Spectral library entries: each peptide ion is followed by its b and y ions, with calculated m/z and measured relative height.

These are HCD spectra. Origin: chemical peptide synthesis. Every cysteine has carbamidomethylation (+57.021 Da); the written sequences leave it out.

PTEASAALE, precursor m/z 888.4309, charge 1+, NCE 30
```text
199.108/30 (b2)
261.145/13 (y2)
328.150/71 (b3)
332.182/4 (y3)
399.187/100 (b4)
486.219/35 (b5)
557.257/49 (b6)
628.294/73 (b7)
741.378/19 (b8)
```

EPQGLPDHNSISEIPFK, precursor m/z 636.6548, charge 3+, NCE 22
```text
360.700/1 (y6 2+)
391.234/6 (y3)
504.318/2 (y4)
586.309/4 (y10 2+)
633.361/2 (y5)
643.822/1 (y11 2+)
692.349/100 (y12 2+)
720.393/16 (y6)
748.891/4 (y13 2+)
777.402/16 (y14 2+)
841.431/2 (y15 2+)
```

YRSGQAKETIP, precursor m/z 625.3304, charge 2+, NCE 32
```text
116.071/39 (y1)
229.155/11 (y2)
320.172/13 (b2)
396.212/12 (b7 2+)
460.733/40 (b8 2+)
464.225/3 (b4)
511.257/100 (b9 2+)
567.799/85 (b10 2+)
592.284/24 (b5)
663.321/57 (b6)
791.416/36 (b7)
920.458/33 (b8)
1021.506/13 (b9)
1134.590/18 (b10)
```

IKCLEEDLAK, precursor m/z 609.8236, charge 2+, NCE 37
```text
147.113/45 (y1)
218.150/42 (y2)
242.186/28 (b2)
331.234/36 (y3)
402.217/30 (b3)
444.710/2 (b7 2+)
446.261/29 (y4)
489.234/2 (y8 2+)
553.282/40 (y9 2+)
575.304/28 (y5)
644.344/2 (b5)
704.346/35 (y6)
773.386/2 (b6)
817.430/43 (y7)
888.413/16 (b7)
977.461/100 (y8)
1105.556/9 (y9)
```

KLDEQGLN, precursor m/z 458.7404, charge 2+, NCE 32
```text
133.061/100 (y1)
242.186/4 (b2)
246.145/3 (y2)
307.661/3 (b5 2+)
357.213/5 (b3)
431.225/2 (y4)
486.256/4 (b4)
614.314/6 (b5)
671.336/32 (b6)
784.420/12 (b7)
```

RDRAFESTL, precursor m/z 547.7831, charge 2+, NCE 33
```text
132.102/35 (y1)
233.150/53 (y2)
250.140/9 (b4 2+)
272.135/62 (b2)
320.182/7 (y3)
323.675/16 (b5 2+)
388.196/100 (b6 2+)
428.236/10 (b3)
431.712/34 (b7 2+)
469.733/3 (y8 2+)
482.236/81 (b8 2+)
499.274/4 (b4)
775.385/3 (b6)
823.431/48 (y7)
938.458/11 (y8)
```

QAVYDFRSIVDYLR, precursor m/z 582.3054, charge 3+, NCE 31
```text
175.119/6 (y1)
200.103/6 (b2)
299.171/4 (b3)
451.266/16 (y3)
511.293/3 (y8 2+)
566.293/12 (y4)
584.827/100 (y9 2+)
642.341/33 (y10 2+)
665.362/10 (y5)
723.872/46 (y11 2+)
773.407/27 (y12 2+)
808.925/8 (y13 2+)
865.478/3 (y7)
```

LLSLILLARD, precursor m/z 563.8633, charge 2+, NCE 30
```text
134.045/5 (y1)
227.175/39 (b2)
290.146/5 (y2)
314.207/26 (b3)
350.721/2 (y6 2+)
361.183/17 (y3)
427.292/12 (b4)
474.267/26 (y4)
540.376/10 (b5)
587.351/62 (y5)
653.460/2 (b6)
700.435/46 (y6)
813.519/17 (y7)
900.551/100 (y8)
1013.635/8 (y9)
```

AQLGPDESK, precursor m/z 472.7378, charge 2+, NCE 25
```text
147.113/1 (y1)
200.103/88 (b2)
234.145/5 (y2)
313.187/11 (b3)
316.648/3 (y6 2+)
363.187/3 (y3)
370.208/2 (b4)
373.190/2 (y7 2+)
437.219/3 (y8 2+)
575.267/12 (y5)
632.289/58 (y6)
745.373/100 (y7)
```

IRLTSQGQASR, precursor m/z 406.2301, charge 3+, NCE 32
```text
167.098/1 (y3 2+)
175.119/25 (y1)
242.666/3 (b4 2+)
262.151/33 (y2)
270.192/18 (b2)
286.182/2 (b5 2+)
333.188/89 (y3)
350.211/1 (b6 2+)
378.722/3 (b7 2+)
383.277/8 (b3)
461.247/29 (y4)
484.324/33 (b4)
518.268/100 (y5)
552.299/3 (y10 2+)
571.356/34 (b5)
646.327/5 (y6)
699.415/13 (b6)
733.359/2 (y7)
756.436/13 (b7)
```

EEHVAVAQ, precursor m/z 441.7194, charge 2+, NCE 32
```text
147.076/100 (y1)
218.114/31 (y2)
396.151/53 (b3)
495.220/32 (b4)
566.257/67 (b5)
665.325/30 (b6)
736.362/8 (b7)
```